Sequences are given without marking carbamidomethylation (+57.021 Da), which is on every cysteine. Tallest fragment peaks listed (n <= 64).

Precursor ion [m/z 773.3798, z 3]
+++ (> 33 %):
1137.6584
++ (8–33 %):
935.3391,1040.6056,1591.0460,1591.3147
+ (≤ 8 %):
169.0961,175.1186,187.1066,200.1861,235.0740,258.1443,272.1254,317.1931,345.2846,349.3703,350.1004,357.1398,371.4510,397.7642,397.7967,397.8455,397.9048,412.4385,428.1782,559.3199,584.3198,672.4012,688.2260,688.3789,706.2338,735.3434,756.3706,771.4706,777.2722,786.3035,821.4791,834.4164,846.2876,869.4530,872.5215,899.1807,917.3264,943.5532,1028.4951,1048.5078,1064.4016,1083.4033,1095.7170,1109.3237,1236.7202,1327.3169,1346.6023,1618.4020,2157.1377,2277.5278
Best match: M(+15.99)SDPSGDASAFVPPATVLLEAAR
Estimated confidence: high, 99%
Lower-ranked matches: none
Modifications: oxidation on M1
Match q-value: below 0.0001
Protein's organism: Schistosoma mansoni
Labelled peaks: int(PA) = 169.0961 | y1 = 175.1186 | b2 = 235.0740 | int(EAA) = 272.1254 | y3 = 317.1931 | b3 = 350.1004 | int(DPSG) = 357.1398 | int(PSGDA) = 428.1782 | y5 = 559.3199 | y6 = 672.4012 | b7-18 = 688.2260 | b7 = 706.2338 | y7 = 771.4706 | b8 = 777.2722 | b9-18 = 846.2876 | y8 = 872.5215 | b10-18 = 917.3264 | b10 = 935.3391 | y9 = 943.5532 | y10 = 1040.6056 | b11-18 = 1064.4016 | y11 = 1137.6584 | y12 = 1236.7202

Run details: In terms of species, the sample is from Schistosoma mansoni. Reanalysis of shotgun proteomics data from dissected esophageal fragments of adult Schistosoma mansoni worms, aimed at characterising esophageal gland proteins (such as MEG proteins) as potential vaccine antigens. The original design compared esophageal fragments with the posterior male body as a reference proteome. Dissected worm fragments were sonicated, denatured with RapiGest, reduced, alkylated and trypsin-digested; 700 ng of peptides per run were separated over a 90 min gradient on a Q Exactive HF in positive mode with Top16 DDA. Experimental condition: material: esophageal fragment of adult worm; time: adult, 45 days after mouse infection. Protease used: trypsin. The experiment used Q Exactive HF as its mass spectrometer.